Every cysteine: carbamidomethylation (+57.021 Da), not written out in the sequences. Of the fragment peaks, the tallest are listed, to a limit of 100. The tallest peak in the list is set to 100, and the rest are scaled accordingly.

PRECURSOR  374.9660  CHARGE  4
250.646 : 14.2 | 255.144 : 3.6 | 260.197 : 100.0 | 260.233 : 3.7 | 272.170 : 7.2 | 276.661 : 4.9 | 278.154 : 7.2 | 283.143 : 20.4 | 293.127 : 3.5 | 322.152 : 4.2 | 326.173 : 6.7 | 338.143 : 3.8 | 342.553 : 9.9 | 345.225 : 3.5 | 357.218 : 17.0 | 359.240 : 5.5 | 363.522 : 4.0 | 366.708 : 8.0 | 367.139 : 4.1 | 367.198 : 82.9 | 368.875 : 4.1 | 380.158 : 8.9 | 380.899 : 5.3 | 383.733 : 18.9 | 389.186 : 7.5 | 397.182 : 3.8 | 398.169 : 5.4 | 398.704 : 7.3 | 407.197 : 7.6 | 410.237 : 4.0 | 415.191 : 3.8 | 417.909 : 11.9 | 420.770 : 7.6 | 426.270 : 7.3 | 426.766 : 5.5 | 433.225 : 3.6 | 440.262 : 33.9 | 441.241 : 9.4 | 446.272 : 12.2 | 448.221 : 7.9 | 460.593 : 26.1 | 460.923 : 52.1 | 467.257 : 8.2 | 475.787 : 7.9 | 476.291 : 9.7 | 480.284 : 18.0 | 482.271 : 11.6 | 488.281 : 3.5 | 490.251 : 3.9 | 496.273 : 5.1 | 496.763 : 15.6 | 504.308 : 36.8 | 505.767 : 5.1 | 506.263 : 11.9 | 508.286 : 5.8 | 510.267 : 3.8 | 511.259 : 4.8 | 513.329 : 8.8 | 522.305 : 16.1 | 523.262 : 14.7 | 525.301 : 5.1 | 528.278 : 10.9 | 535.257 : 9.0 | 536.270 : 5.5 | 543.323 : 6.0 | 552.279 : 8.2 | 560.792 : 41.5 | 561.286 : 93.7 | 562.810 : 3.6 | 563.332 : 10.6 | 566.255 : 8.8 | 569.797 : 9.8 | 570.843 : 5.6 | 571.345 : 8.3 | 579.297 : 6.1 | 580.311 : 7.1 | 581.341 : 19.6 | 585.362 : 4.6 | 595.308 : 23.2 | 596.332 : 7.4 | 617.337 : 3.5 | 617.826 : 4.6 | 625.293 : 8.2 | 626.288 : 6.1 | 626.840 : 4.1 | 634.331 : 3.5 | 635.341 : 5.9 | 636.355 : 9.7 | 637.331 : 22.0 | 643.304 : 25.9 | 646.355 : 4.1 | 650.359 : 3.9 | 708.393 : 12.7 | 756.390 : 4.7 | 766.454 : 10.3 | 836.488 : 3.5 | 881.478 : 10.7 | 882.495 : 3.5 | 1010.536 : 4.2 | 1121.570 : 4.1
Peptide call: VQEDGKVRPLDIK (95%)
Modifications: none; Formula: C65H113N19O21; Monoisotopic mass: 1495.8358 Da; Precursor mass error: -0.6 ppm; Explained intensity: 15%; Protein: Co-chaperonin GroES (groES, Q1D2S2); Location: 48-60; Species: Myxococcus xanthus; Residues whose order the peaks leave open: V1-E3, G5-K6, P9-D11, I12-K13
Interpreted peaks: 260.197 (y2), 342.553 (y9+++), 357.218 (y3-H2O), 380.899 (y10+++), 420.770 (y7++), 496.273 (b9-H2O++), 496.763 (b9-NH3++), 513.329 (y9++), 570.843 (y10++), 585.362 (y5), 756.390 (b7)
Likely also present: DGNKLDLYGK, 3+, precursor 374.86. Ions: 367.198 (y3), 480.284 (y4), 528.278 (b5), 595.308 (y5), 643.304 (b6), 708.393 (y6), 836.488 (y7)

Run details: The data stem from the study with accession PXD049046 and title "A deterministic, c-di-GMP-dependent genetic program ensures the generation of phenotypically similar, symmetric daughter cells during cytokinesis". Sampled organism(s): Myxococcus xanthus. Recorded for this sample: material: cells; treatment: biotin 100 µM and cephalexin 35 µg/ml; time: 4 h; medium: 1% CTT liquid medium; extract: streptavidin enrichment of biotinylated proteins, on-bead tryptic digest. Proteolysis: trypsin. The peptide ions were fragmented by HCD; the mass spectrometer was Orbitrap Exploris 480.